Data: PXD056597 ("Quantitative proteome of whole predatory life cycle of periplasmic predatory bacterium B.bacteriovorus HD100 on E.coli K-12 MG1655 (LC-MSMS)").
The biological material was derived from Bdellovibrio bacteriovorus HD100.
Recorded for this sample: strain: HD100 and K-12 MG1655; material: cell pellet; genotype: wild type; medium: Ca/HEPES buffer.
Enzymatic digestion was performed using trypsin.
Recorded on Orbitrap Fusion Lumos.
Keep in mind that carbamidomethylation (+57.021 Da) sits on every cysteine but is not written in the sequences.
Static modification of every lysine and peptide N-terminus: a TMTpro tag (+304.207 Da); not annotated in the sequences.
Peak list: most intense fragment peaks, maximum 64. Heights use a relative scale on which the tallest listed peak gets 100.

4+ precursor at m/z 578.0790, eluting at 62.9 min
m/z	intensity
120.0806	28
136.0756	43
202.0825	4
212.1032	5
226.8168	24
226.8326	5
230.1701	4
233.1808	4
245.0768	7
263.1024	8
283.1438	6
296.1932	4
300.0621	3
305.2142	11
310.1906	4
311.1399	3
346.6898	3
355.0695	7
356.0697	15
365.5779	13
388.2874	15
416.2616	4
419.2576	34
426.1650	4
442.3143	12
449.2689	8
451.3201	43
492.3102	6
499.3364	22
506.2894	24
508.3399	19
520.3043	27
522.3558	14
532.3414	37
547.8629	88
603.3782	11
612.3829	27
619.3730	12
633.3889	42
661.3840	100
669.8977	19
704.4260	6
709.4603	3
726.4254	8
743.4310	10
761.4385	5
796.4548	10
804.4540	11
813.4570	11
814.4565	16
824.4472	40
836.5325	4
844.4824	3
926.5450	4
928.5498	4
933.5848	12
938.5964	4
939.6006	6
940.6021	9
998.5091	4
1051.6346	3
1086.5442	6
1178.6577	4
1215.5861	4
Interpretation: NLEYFDEPNKK
Certainty: 0.99
Formula: C87[13C]21H168N18[15N]6O30
Theoretical neutral mass: 2308.2885 Da
Precursor mass error: -0.7 ppm
Bond coverage: 10 of 10
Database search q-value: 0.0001
Protein: Glycine--tRNA ligase (glyQS, Q6MNT9)
Observed mass: 2308.287 Da
Stretches of unproven order: none
Peak assignments: b_3 661.3840; y_4(2+) 547.8629; y_1 451.3201; imm. Y 136.0756; a_3 633.3889; b_4 824.4472; b_2 532.3414; b_1 419.2576; imm. F 120.0806; y_5(2+) 612.3829; y_3(2+) 499.3364; y_6(2+) 669.8977; y_4(3+) 365.5779; y_2(2+) 442.3143; y_5-18(2+) 603.3782; whole tag 305.2142; a_4 796.4548; y_7(2+) 743.4310; int. FD 263.1024; int. DE 245.0768; b_6 1086.5442; int. YF-28 283.1438; int. PN 212.1032; int. YFD 426.1650; b_7 1215.5861; int. YF 311.1399
Likely also present: NSIGQLSNPVQIR [z=3] - y_3 416.2616; b_2 506.2894; b_3 619.3730; y_6 726.4254; b_5 804.4540; y_7 813.4570; y_8 926.5450